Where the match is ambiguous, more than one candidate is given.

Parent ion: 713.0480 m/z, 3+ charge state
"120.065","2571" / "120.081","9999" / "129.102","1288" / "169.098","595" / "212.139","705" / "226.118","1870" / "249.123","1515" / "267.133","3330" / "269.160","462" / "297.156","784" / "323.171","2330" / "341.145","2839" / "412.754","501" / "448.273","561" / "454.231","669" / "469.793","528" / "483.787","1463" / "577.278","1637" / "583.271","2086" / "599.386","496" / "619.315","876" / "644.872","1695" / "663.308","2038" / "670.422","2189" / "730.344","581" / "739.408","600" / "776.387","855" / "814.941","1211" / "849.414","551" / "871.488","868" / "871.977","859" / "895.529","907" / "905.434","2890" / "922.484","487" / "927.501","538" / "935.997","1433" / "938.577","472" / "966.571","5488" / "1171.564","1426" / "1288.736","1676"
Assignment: KVKATAAPAGAPPQPQDLEFT
Chance of being right: 90%
Calculated mass: 2136.1215 Da; Precursor mass error: +0.3 ppm; Bond coverage: 9 of 20; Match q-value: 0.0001; Source protein: Cytochrome b-c1 complex subunit 2, mitochondrial (UQCRC2, P22695); Protein's organism: Homo sapiens; Stretches of unproven order: K1-A6, P8-G10, P12-Q14, P15-D17
Explained peaks: [(120.065, "y1+"), (120.081, "imm. F"), (169.098, "int(AP)"), (226.118, "int(PQ)"), (249.123, "y2-H2O+"), (267.133, "y2+"), (297.156, "int(APAG)"), (323.171, "int(PPQ)"), (341.145, "int(PQD)"), (448.273, "b10++"), (454.231, "int(PQDL)"), (483.787, "b11++"), (583.271, "int(PQDLE)"), (599.386, "b6+"), (644.872, "b14++"), (663.308, "int(PPQPQD)"), (670.422, "b7+"), (730.344, "int(PQDLEF)"), (814.941, "b17++"), (871.488, "b18++"), (895.529, "b10+"), (927.501, "b19-NH3++"), (935.997, "b19++"), (938.577, "a11+"), (966.571, "b11+"), (1171.564, "y10+"), (1288.736, "b14+")]

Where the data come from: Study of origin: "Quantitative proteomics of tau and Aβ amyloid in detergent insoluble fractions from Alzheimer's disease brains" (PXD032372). Origin (species): Homo sapiens. The enzyme used for digestion was Lys-N. Instrument used: Orbitrap Eclipse. Fragmentation used: HCD.